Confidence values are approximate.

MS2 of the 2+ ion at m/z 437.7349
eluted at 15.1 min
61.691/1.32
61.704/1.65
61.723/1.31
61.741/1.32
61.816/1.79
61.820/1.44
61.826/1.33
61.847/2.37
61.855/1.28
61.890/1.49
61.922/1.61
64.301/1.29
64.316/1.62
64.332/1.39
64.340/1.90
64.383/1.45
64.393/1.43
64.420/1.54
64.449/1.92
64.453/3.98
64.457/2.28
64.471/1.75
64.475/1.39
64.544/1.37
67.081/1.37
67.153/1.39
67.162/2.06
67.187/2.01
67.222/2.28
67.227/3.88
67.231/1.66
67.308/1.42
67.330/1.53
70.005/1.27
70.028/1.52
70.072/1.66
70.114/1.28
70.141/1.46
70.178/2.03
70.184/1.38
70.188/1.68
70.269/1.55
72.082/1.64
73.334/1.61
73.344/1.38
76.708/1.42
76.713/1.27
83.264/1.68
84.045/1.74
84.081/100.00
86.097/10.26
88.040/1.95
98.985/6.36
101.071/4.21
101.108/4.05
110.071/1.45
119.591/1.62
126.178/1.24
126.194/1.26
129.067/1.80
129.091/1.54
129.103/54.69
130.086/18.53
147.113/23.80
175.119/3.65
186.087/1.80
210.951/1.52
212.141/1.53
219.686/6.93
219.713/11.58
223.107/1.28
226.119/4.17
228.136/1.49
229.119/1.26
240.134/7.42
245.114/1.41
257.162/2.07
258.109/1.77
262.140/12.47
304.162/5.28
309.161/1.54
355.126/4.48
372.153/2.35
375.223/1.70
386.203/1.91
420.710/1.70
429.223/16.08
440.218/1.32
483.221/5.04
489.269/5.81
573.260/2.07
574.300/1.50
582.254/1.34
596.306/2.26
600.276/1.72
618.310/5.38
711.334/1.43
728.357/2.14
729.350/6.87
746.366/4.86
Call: KQENLDK
Estimated probability: 99%
Elemental formula: C36H63N11O14; Precursor error: -0.4 ppm; Share of listed intensity explained: 66%; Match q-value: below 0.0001; Source protein: FI04487p (Kyat, Q8SXC2); Observed mass: 873.455 Da; Order not fixed by the main ion series: none
Interpreted peaks: 84.05 imm(E-H2O) | 84.08 imm(K-NH3) | 86.10 imm(L/I) | 88.04 imm(D) | 101.07 imm(Q) | 101.11 a1 | 129.10 y1-H2O | 130.09 y1-NH3 | 147.11 y1 | 240.13 b2-NH3 | 245.11 y2-NH3 | 257.16 b2 | 262.14 y2 | 372.15 int. QEN | 375.22 y3 | 386.20 b3 | 429.22 parent-NH3²⁺ | 483.22 b4-NH3 | 489.27 y4 | 596.31 b5-NH3 | 618.31 y5 | 711.33 b6-NH3 | 728.36 b6 | 729.35 y6-NH3 | 746.37 y6

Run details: The material is from Drosophila melanogaster. Dissected flight muscle (30 flies per sample) processed with iST kit (trypsin); peptides separated on 25 cm C18 nanoLC column, 100 min gradient; Q Exactive HF, data-dependent top-10 acquisition, label-free. Conditions of this sample: material: flight muscle. Digestion of the proteins employed trypsin. Instrument: Q Exactive HF (fragmentation by HCD).